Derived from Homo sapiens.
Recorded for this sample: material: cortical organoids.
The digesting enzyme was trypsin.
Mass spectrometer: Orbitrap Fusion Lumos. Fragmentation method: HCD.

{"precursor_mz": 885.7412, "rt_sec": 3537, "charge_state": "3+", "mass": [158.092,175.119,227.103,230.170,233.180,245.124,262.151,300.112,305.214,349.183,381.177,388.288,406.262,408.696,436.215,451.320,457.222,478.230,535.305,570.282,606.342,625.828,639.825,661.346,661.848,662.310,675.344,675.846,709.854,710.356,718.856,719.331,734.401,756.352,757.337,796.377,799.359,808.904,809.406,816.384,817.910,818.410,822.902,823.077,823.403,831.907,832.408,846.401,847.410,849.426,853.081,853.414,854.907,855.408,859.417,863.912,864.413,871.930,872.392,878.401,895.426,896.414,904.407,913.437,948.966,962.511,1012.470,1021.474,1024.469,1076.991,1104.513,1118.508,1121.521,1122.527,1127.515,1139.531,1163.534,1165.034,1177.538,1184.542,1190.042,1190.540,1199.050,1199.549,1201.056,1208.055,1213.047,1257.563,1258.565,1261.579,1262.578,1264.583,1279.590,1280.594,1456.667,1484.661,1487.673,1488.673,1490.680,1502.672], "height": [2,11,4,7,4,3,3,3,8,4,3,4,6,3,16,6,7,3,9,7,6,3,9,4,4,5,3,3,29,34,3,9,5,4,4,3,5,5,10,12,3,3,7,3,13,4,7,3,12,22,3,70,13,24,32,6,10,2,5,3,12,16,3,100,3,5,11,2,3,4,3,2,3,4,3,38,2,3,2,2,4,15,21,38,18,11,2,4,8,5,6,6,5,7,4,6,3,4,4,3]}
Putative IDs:
* (tmtpro)-TEAQDLC(cam)RAS(ph)PEPPGPESSSR [99%]
PTMs: a TMTpro tag on the N-terminus, carbamidomethylation on C7 and phosphorylation on S10
Calculated mass: 2654.1968 Da
Precursor error: +1.9 ppm
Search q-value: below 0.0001
Observed mass: 2654.202 Da
Peak identities: 158.092 -> y1-NH3, 175.119 -> y1, 227.103 -> internal PE, 245.124 -> y2-NH3, 262.151 -> y2, 305.214 -> tag ion, 349.183 -> y3, 381.177 -> internal EPPG, 406.262 -> b1, 408.696 -> y8++, 436.215 -> y4, 457.222 -> y9++, 478.230 -> internal PEPPG, 535.305 -> b2, 606.342 -> b3, 639.825 -> b8++, 662.310 -> y6, 675.344 -> b9++, 675.846 -> b9++ isotope, 709.854 -> b10-H3PO4++, 710.356 -> b10-H3PO4++ isotope, 719.331 -> y7, 734.401 -> b4, 799.359 -> y8-NH3, 816.384 -> y8, 822.902 -> b12-H3PO4++, 823.403 -> b12-H3PO4++ isotope, 832.408 -> b5-NH3, 849.426 -> b5, 853.081 -> parent-H3PO4+++, 854.907 -> y16-H3PO4++, 855.408 -> y16-H3PO4++ isotope, 895.426 -> y9-H2O, 896.414 -> y9-NH3, 913.437 -> y9, 962.511 -> b6, 1024.469 -> y10-H2O, 1121.521 -> y11-H2O, 1122.527 -> y11-H2O isotope, 1139.531 -> y11, 1279.590 -> y13-H3PO4, 1280.594 -> y13-H3PO4 isotope